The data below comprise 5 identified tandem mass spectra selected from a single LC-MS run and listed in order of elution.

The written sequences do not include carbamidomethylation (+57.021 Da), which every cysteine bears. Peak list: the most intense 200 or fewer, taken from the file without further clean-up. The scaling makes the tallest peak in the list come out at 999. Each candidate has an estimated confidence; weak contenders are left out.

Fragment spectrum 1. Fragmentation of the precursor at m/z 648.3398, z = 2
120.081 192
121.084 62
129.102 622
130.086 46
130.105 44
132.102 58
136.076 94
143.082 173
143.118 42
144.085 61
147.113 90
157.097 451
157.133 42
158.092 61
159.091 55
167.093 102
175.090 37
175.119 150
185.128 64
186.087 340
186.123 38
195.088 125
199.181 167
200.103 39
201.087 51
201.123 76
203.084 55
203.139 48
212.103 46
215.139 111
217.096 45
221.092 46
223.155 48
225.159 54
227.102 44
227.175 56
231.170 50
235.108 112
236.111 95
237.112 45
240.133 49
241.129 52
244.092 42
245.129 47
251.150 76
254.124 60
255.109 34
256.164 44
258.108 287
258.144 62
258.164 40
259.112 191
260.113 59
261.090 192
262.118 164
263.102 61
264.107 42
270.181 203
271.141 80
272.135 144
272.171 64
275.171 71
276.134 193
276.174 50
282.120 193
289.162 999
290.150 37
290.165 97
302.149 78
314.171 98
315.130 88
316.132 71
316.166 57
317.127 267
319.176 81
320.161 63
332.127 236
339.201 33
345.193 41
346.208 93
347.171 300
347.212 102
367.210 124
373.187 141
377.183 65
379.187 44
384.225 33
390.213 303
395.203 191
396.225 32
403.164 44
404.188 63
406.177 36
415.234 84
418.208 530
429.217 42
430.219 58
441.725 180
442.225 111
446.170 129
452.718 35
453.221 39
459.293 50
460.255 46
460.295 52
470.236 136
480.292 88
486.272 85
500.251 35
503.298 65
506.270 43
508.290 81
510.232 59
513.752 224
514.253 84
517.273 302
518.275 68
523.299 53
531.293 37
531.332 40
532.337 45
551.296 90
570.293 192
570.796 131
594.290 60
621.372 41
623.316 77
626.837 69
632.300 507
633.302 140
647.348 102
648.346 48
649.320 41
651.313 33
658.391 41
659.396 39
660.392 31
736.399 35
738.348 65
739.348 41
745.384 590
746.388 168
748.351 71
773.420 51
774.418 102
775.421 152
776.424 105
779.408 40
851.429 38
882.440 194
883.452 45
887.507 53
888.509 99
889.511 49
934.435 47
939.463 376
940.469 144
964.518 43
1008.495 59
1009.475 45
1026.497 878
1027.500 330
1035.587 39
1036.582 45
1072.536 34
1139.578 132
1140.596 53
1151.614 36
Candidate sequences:
1. [Carbamyl]-IISGHIDLDNR	0.99
Fragment ions: [(129.102, "a1"), (130.105, "a1 isotope"), (157.097, "b1"), (158.092, "y1-17"), (167.093, "int(GH-28)"), (175.119, "y1"), (195.088, "int(GH)"), (201.123, "int(IS)"), (223.155, "int(HI-28)"), (240.133, "int(ISG-18)"), (251.150, "int(HI)"), (258.144, "int(ISG)"), (264.107, "int(SGH-18)"), (270.181, "b2"), (272.135, "y2-17"), (282.120, "int(SGH)"), (289.162, "y2"), (290.165, "y2 isotope"), (339.201, "b3-18"), (395.203, "int(ISGH)"), (396.225, "b4-18"), (404.188, "y3"), (441.725, "y7^2"), (442.225, "y7^2 isotope"), (470.236, "y8^2"), (500.251, "y4-17"), (513.752, "y9^2"), (514.253, "y9^2 isotope"), (517.273, "y4"), (518.275, "y4 isotope"), (523.299, "a5"), (551.296, "b5"), (570.293, "y10^2"), (570.796, "y10^2 isotope"), (632.300, "y5"), (633.302, "y5 isotope"), (745.384, "y6"), (746.388, "y6 isotope"), (779.408, "b7"), (882.440, "y7"), (939.463, "y8"), (940.469, "y8 isotope"), (1008.495, "y9-18"), (1009.475, "y9-17"), (1026.497, "y9"), (1027.500, "y9 isotope"), (1139.578, "y10")]

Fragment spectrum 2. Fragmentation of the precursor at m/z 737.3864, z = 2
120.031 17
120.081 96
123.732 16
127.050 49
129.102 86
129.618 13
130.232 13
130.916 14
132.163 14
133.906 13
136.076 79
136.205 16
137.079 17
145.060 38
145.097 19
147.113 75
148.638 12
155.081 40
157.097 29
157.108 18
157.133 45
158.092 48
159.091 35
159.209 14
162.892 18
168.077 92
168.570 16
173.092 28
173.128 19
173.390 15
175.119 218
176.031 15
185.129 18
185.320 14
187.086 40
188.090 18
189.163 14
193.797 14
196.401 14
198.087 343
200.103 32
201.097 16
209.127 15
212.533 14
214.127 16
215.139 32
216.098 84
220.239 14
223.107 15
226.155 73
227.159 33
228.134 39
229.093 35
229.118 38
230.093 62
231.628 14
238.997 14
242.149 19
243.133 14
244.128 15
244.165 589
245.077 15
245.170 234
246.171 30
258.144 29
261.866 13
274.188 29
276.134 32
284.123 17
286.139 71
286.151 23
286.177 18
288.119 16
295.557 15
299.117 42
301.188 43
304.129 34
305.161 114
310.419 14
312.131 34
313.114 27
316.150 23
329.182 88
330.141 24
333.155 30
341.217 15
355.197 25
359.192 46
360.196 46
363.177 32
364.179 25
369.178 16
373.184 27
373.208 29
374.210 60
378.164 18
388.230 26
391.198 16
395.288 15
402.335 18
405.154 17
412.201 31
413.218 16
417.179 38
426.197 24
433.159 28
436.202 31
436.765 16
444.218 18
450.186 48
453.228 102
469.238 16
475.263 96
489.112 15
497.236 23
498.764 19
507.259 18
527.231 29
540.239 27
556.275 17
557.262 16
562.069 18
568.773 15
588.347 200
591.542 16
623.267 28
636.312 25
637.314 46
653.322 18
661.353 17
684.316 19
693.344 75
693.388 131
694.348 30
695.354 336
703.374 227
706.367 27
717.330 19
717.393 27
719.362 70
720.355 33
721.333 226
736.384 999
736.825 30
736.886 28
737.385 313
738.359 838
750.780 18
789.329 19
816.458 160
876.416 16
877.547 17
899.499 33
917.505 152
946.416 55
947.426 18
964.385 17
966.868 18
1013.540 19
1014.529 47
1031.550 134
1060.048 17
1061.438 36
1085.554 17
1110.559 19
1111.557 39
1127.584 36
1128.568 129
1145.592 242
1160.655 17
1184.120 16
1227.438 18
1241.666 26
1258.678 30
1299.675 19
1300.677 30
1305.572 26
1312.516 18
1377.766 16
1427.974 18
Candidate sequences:
1. [Carbamyl]-TALNNTLDLSNVR	0.99
Fragment ions: [(145.060, "b1"), (157.108, "y1-18"), (158.092, "y1-17"), (175.119, "y1"), (198.087, "b2-18"), (216.098, "b2"), (274.188, "y2"), (301.188, "a3"), (312.131, "int(NNT-18)"), (316.150, "int(DLS)"), (329.182, "b3"), (330.141, "int(NNT)"), (388.230, "y3"), (413.218, "int(ALNN)"), (426.197, "b4-17"), (475.263, "y4"), (540.239, "b5-17"), (588.347, "y5"), (703.374, "y6"), (737.385, "precursor^2"), (816.458, "y7"), (899.499, "y8-18"), (917.505, "y8"), (1013.540, "y9-18"), (1014.529, "y9-17"), (1031.550, "y9"), (1127.584, "y10-18"), (1128.568, "y10-17"), (1145.592, "y10"), (1258.678, "y11")]

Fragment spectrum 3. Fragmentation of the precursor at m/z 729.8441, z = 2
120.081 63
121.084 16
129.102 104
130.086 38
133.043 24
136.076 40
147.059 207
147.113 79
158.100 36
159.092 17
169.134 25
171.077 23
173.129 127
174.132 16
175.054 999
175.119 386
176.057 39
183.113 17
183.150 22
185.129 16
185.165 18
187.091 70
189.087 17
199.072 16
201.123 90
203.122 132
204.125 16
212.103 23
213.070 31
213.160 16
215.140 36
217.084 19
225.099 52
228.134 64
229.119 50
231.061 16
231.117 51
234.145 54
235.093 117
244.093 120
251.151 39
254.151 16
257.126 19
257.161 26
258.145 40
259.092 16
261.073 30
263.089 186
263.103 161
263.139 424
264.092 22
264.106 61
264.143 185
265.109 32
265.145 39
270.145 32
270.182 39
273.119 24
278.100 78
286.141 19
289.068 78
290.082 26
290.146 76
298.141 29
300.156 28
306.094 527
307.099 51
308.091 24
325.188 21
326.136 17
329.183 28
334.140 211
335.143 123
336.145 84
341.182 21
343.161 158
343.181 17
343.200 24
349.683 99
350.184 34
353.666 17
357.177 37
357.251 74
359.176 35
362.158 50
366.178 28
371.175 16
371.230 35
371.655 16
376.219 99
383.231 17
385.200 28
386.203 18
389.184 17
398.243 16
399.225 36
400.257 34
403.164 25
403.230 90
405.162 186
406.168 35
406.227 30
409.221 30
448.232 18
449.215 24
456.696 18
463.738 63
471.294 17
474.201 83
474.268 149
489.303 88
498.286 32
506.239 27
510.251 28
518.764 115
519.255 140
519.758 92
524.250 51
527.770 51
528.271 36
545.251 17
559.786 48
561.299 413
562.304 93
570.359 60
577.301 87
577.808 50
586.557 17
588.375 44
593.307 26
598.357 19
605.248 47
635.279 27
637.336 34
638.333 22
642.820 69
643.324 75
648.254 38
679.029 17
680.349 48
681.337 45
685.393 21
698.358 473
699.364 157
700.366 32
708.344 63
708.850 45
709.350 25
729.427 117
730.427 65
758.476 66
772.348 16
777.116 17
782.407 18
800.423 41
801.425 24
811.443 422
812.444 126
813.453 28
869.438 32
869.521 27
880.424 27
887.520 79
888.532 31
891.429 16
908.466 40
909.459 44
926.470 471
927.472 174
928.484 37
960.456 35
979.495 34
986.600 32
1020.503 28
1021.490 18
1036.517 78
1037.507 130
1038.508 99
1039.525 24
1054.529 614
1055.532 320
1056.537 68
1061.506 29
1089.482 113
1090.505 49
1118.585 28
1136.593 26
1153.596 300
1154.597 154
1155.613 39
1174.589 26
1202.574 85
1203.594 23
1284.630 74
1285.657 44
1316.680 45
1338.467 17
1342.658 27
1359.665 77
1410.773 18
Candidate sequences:
1. [Carbamyl]-MMVQDLHSALDR	0.99
Fragment ions: [(147.059, "a1"), (175.054, "b1"), (175.119, "y1"), (176.057, "b1 isotope"), (185.129, "int(AL)"), (201.123, "int(DL-28)"), (203.122, "int(MV-28)"), (204.125, "int(MV-28) isotope"), (225.099, "int(HS)"), (228.134, "int(VQ)"), (229.119, "int(DL)"), (231.117, "int(MV)"), (244.093, "int(QD)"), (251.151, "int(LH)"), (273.119, "y2-17"), (278.100, "a2"), (290.146, "y2"), (300.156, "int(ALD)"), (306.094, "b2"), (307.099, "b2 isotope"), (343.161, "int(VQD)"), (349.683, "y6^2"), (350.184, "y6^2 isotope"), (357.177, "int(QDL)"), (359.176, "int(MVQ)"), (366.178, "int(DLH)"), (403.230, "y3"), (405.162, "b3"), (406.168, "b3 isotope"), (406.227, "y7^2"), (409.221, "int(LHSA)"), (463.738, "y8^2"), (474.201, "int(MVQD)"), (474.268, "y4"), (518.764, "y9-18^2"), (519.255, "y9-17^2"), (519.758, "y9-17^2 isotope"), (527.770, "y9^2"), (528.271, "y9^2 isotope"), (561.299, "y5"), (562.304, "y5 isotope"), (577.301, "y10^2"), (577.808, "y10^2 isotope"), (642.820, "y11^2"), (643.324, "y11^2 isotope"), (648.254, "b5"), (680.349, "y6-18"), (681.337, "y6-17"), (698.358, "y6"), (699.364, "y6 isotope"), (700.366, "y6 2nd isotope"), (811.443, "y7"), (812.444, "y7 isotope"), (813.453, "y7 2nd isotope"), (908.466, "y8-18"), (926.470, "y8"), (927.472, "y8 isotope"), (1036.517, "y9-18"), (1037.507, "y9-17"), (1038.508, "y9-17 isotope"), (1054.529, "y9"), (1055.532, "y9 isotope"), (1056.537, "y9 2nd isotope"), (1153.596, "y10"), (1154.597, "y10 isotope"), (1284.630, "y11")]
Another precursor seems to contribute: KLGGTIDDCELVEGLVLTQK (3+, m/z 730.06): y1 147.113, y3 376.219, y4 489.303, b6 570.359, y5 588.375, b7 685.393, y7 758.476, y8 887.520, b10 1089.482, b11 1202.574

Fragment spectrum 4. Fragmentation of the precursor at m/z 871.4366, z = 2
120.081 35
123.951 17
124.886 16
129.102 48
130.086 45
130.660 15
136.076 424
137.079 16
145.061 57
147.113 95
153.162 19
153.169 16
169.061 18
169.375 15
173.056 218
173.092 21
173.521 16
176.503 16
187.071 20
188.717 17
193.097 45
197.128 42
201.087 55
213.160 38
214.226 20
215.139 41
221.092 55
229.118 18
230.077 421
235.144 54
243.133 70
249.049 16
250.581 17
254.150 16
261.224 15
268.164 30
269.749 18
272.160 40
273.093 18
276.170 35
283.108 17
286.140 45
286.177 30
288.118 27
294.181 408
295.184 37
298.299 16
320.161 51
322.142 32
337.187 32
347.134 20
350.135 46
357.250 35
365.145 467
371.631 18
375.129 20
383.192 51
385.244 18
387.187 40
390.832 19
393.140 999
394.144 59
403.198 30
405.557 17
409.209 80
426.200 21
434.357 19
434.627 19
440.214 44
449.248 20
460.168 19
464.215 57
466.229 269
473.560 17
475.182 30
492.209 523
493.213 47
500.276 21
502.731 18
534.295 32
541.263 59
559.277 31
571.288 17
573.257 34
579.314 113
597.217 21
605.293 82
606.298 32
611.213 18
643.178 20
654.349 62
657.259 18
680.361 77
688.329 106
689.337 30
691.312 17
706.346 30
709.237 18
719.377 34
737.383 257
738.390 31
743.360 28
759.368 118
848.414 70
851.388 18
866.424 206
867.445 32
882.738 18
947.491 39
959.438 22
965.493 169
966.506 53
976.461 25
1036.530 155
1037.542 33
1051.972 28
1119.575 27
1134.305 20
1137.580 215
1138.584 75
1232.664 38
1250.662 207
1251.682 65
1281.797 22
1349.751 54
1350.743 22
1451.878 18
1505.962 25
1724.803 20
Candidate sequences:
1. [Carbamyl]-EGYVLTAVEGTIGDFK	0.99
Fragment ions: [(120.081, "imm(F)"), (129.102, "y1-18"), (130.086, "y1-17"), (136.076, "imm(Y)"), (137.079, "imm(Y) isotope"), (145.061, "a1"), (147.113, "y1"), (169.061, "int(EG-18)"), (173.056, "b1"), (173.092, "int(TA)"), (187.071, "int(EG)"), (193.097, "int(GY-28)"), (197.128, "int(LT-18)"), (213.160, "int(VL)"), (215.139, "int(LT)"), (221.092, "int(GY)"), (229.118, "int(VE)"), (230.077, "b2"), (254.150, "int(TAV-18)"), (268.164, "int(LTA-18)"), (272.160, "int(TAV)"), (276.170, "y2-18"), (286.140, "int(VEG)"), (286.177, "int(LTA)"), (288.118, "int(EGT)"), (294.181, "y2"), (295.184, "y2 isotope"), (320.161, "int(GYV)"), (365.145, "a3"), (375.129, "b3-18"), (385.244, "int(VLTA)"), (387.187, "int(VEGT)"), (393.140, "b3"), (394.144, "b3 isotope"), (409.209, "y3"), (464.215, "a4"), (466.229, "y4"), (492.209, "b4"), (493.213, "b4 isotope"), (579.314, "y5"), (605.293, "b5"), (606.298, "b5 isotope"), (680.361, "y6"), (688.329, "b6-18"), (689.337, "b6-18 isotope"), (706.346, "b6"), (719.377, "y7-18"), (737.383, "y7"), (738.390, "y7 isotope"), (759.368, "b7-18"), (848.414, "y8-18"), (866.424, "y8"), (947.491, "y9-18"), (965.493, "y9"), (1036.530, "y10"), (1037.542, "y10 isotope"), (1119.575, "y11-18"), (1137.580, "y11"), (1138.584, "y11 isotope"), (1250.662, "y12")]

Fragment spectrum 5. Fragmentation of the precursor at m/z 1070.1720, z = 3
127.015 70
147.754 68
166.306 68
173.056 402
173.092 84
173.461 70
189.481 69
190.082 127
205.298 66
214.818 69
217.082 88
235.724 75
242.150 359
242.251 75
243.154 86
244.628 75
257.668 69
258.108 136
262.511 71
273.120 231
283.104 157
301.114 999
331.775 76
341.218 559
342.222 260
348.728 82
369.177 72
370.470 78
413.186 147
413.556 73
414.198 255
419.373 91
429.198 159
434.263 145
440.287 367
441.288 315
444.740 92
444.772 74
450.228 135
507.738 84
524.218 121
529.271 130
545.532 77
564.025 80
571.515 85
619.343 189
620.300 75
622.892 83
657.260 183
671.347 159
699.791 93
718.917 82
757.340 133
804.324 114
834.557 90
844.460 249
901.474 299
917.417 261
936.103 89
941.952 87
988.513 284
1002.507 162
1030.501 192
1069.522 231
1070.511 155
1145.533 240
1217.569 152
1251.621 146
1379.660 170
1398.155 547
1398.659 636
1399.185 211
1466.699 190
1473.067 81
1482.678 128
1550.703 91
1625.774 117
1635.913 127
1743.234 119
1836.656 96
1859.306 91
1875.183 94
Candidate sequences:
1. [Carbamyl]-EQLPPMSEDFLLDALSEDFSGPQNASSLK	0.90
Fragment ions: [(173.056, "b1"), (273.120, "a2"), (283.104, "b2-18"), (301.114, "b2"), (413.186, "int(PPMS)"), (414.198, "b3"), (434.263, "y4"), (619.343, "y6"), (657.260, "int(PPMSED)"), (844.460, "y8"), (901.474, "y9"), (988.513, "y10"), (1379.660, "y13"), (1398.155, "y26^2"), (1398.659, "y26^2 isotope"), (1466.699, "y14")]

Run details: The sample derives from Homo sapiens. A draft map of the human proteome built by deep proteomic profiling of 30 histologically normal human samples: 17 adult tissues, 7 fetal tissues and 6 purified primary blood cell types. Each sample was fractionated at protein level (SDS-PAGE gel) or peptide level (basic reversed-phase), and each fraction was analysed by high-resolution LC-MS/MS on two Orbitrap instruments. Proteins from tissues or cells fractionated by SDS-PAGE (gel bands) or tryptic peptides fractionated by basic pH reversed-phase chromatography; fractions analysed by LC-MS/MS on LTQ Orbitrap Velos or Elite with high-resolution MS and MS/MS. Recorded for this sample: clinical group: histologically normal; time: adult; material: monocytes; extract: basic reversed-phase peptide fractionation; method: basic reversed-phase fractionation, LTQ Orbitrap Elite; fraction: 12. enzyme=trypsin. Ions fragmented via HCD.